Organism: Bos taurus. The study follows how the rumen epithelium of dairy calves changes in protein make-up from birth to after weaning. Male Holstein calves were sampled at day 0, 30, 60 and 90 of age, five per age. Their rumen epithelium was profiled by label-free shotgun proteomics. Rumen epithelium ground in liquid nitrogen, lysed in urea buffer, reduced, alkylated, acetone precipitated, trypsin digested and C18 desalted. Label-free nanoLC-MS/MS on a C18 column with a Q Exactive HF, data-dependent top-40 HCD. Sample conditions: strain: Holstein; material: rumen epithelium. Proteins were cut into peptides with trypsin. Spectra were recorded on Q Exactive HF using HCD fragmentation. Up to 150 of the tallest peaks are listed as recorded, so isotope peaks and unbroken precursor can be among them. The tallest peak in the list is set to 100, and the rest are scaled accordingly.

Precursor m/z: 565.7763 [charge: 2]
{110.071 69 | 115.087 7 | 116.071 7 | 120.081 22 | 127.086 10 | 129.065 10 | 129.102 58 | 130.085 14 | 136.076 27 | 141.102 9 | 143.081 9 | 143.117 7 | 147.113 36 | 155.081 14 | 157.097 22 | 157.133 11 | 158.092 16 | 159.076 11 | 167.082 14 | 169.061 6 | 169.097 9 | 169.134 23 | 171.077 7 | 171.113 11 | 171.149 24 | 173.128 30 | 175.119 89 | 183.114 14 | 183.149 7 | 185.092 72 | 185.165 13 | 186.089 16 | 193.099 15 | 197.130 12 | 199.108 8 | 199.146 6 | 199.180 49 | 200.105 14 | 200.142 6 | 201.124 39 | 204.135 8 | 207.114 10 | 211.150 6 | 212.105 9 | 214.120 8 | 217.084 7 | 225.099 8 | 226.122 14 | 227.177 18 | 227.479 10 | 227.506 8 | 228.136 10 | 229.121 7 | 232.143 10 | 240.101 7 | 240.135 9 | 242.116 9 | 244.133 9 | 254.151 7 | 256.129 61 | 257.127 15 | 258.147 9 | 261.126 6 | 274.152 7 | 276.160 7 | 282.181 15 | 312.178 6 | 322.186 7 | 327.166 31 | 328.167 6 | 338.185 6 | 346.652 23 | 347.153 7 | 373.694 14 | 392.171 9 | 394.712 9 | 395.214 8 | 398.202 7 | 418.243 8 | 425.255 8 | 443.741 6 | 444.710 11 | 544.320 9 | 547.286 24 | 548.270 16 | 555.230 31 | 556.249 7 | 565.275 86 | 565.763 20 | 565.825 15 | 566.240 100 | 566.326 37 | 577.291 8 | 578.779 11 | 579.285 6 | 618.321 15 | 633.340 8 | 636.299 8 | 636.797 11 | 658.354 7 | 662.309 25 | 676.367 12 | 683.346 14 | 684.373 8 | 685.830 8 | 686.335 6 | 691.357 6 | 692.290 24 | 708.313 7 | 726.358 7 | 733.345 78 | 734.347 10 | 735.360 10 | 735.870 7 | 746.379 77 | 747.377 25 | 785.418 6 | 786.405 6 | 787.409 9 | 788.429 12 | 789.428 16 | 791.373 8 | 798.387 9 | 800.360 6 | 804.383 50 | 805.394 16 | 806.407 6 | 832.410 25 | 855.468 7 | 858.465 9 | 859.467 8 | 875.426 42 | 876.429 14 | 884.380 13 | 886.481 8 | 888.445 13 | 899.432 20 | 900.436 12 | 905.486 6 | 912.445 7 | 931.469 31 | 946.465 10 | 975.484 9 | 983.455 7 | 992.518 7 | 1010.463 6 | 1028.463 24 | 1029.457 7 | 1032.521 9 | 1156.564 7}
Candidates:
1) (ac)-AAAAAADEAATR 0.99
Precursor mass error: +1.5 ppm; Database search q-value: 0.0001; Residues the ladder does not order: A1-A2, A9-T11
Fragment ions: a2 157.097; y1-NH3 158.092; b2-H2O 167.082; y1 175.119; b2 185.092; int. AAA 214.120; a3 228.136; b3 256.129; b4 327.166; b4 13C 328.167; b5 398.202; y4 418.243; y5 547.286; y6 662.309; y7 733.345; y7 13C 734.347; y8 804.383; y9 875.426; y9 13C 876.429; y10 946.465